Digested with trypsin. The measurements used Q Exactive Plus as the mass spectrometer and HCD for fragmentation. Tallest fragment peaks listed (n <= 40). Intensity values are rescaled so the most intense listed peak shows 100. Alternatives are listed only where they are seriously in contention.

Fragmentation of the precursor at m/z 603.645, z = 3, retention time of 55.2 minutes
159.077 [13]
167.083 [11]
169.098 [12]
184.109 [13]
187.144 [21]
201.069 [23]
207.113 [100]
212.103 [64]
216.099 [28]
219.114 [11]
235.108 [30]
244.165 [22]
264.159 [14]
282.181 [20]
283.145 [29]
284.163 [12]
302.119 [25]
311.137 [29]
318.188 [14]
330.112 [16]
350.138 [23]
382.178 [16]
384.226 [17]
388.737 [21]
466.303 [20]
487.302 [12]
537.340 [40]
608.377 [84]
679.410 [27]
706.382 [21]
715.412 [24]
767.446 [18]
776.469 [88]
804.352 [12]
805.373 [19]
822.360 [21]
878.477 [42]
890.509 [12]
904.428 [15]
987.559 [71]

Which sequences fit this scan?
SFDSASQVPNPAAAAIPR[Label:13C(6)15N(4)]
Confidence: confident

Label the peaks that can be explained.
- internal SA, 159.08
- internal PA, 169.10
- internal PN-CO, 184.11
- a2, 207.11
- internal PN, 212.10
- internal SQ, 216.10
- b2, 235.11
- y2, 282.18
- b3, 350.14
- y8²⁺, 388.74
- y4, 466.30
- y5, 537.34
- y6, 608.38
- y7, 679.41
- y8, 776.47
- b8-H2O, 804.35
- b8, 822.36
- y9, 890.51
- y10, 987.56

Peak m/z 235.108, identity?
m/z 235.108 is assigned as b2, that is, the first 2 residues (SF), charge 1+.

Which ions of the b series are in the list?
b2, b3 and b8.

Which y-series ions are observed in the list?
y2, y4, y5, y6, y7, y8, y9 and y10.